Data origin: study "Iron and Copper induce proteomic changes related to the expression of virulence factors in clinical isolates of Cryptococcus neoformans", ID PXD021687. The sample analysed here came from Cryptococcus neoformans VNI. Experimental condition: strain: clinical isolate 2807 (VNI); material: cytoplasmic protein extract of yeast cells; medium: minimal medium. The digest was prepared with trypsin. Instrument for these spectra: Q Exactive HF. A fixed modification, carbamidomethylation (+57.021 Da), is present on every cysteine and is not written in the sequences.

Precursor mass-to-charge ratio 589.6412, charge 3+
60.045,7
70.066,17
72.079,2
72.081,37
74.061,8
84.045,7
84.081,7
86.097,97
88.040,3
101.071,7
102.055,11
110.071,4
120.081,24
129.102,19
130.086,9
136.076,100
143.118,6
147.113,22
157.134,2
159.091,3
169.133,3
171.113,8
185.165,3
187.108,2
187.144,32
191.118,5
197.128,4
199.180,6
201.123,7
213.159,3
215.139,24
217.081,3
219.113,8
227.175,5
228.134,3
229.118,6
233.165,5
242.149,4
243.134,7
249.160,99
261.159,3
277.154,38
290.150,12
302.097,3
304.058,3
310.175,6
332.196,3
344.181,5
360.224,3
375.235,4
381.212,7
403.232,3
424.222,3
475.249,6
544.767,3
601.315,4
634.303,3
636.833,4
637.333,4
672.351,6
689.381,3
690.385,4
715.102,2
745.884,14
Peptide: YLFAALQAHELEAYK, probability 0.99
Mods: none
Formula: C84H123N19O23
Matched intensity: 75%
Backbone bonds with an ion: 8 of 14
Protein: Fatty acid synthase subunit alpha, fungi type (CNAG_02100, J9VSX5)
Position in protein: 1225-1239
Organism: Cryptococcus neoformans
Identified fragments: 74.061 y1(2+) | 84.045 E-18 immonium | 84.081 K-17 immonium | 86.097 L/I immonium | 101.071 Q immonium | 102.055 E immonium | 110.071 H immonium | 120.081 F immonium | 129.102 y1-18 | 130.086 y1-17 | 136.076 Y immonium | 147.113 y1 | 191.118 int(FA-28) | 215.139 int(EL-28) | 219.113 int(FA) | 233.165 int(LF-28) | 242.149 int(LQ) | 243.134 int(EL) | 249.160 a2 | 261.159 int(LF) | 277.154 b2 | 290.150 int(FAA) | 310.175 y2 | 332.196 int(LFA) | 381.212 y3 | 403.232 int(LFAA) | 424.222 b3 | 544.767 y9(2+) | 601.315 y10(2+) | 636.833 y11(2+) | 637.333 y11(2+) M+1 | 672.351 y12(2+) | 745.884 y13(2+)